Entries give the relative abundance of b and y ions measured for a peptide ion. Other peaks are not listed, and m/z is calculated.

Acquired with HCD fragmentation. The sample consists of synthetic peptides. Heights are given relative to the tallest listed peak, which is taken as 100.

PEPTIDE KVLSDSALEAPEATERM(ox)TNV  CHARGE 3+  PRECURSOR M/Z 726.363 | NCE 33
118.0863	34	y1
228.1707	4	b2
232.1292	16	y2
341.2547	14	b3
407.7371	7	b8++
472.2584	17	b9++
543.3137	13	b5
582.2717	66	y10++
630.3457	12	b6
636.3134	17	y5
701.3828	100	b7
774.3721	6	y14++
814.4669	74	b8
866.4036	37	y7
937.4407	50	y8
943.5095	71	b9
1014.5466	54	b10
1066.4834	18	y9
1163.5361	44	y10

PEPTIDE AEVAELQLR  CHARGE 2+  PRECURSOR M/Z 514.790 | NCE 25
175.1190	5	y1
201.0870	86	b2
288.2030	7	y2
300.1554	33	b3
329.6978	1	y5++
365.2163	2	y6++
371.1925	9	b4
414.7505	22	y7++
416.2616	15	y3
479.2718	1	y8++
500.2351	5	b5
529.3456	29	y4
613.3192	2	b6
658.3882	50	y5
729.4254	100	y6
741.3777	1	b7
828.4938	70	y7
854.4618	1	b8
957.5364	1	y8

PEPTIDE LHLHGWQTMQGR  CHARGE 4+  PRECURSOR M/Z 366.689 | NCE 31
175.1190	31	y1
232.1404	35	y2
251.1503	32	b2
360.1990	100	y3
364.2343	8	b3
372.7007	16	b6++
436.7299	25	b7++
487.2538	6	b8++
491.2395	7	y4
501.2932	5	b4
558.3147	4	b5
744.3940	13	b6
872.4526	3	b7

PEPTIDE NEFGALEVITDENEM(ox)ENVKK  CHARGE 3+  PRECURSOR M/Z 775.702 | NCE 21
147.1128	3	y1
244.0928	64	b2
391.1612	24	b3
448.1827	3	b4
519.2198	4	b5
632.3038	3	b6
676.8035	4	y11++
733.3456	8	y12++
782.8798	11	y13++
847.4011	23	y14++
903.9431	21	y15++
939.4617	11	y16++
967.9724	62	y17++
1041.5066	100	y18++
1106.0280	2	y19++